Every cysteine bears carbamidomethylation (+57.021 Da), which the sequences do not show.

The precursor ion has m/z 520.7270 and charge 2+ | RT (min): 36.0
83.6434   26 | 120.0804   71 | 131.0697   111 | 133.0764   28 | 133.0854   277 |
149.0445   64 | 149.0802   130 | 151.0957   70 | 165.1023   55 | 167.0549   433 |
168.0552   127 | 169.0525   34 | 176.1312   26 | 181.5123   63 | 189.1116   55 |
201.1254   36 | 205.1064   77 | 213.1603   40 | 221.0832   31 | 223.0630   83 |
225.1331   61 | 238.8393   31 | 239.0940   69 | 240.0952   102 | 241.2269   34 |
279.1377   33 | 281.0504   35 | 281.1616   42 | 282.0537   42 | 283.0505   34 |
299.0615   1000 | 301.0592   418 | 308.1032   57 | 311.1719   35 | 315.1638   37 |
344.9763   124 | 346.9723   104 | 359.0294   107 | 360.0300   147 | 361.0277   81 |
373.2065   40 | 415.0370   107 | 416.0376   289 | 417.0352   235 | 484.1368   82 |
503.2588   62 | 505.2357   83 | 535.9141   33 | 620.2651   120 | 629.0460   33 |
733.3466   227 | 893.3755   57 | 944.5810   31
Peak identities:
- 733.35: y6
- 620.27: y5
- 505.24: y4
- 120.08: imm. F
- 893.38: y7
- 308.10: b2
Putative peptide: FCIDSENR (very likely)
Chemical formula: C42H65N13O16S; Error: +0.1 ppm; Explained intensity: 11%; From protein: Serine/threonine-protein kinase 38-like (STK38L, Q9Y2H1); Species: Homo sapiens

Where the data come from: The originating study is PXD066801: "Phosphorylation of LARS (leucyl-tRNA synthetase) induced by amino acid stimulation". Derived from Homo sapiens. The sample: strain: HEK293T; material: cells; genotype: overexpression of FLAG-tagged LARS; extract: anti-FLAG affinity purification, in-gel digest of LARS band. The peptides come from proteins digested with trypsin. Data acquired on Orbitrap Eclipse.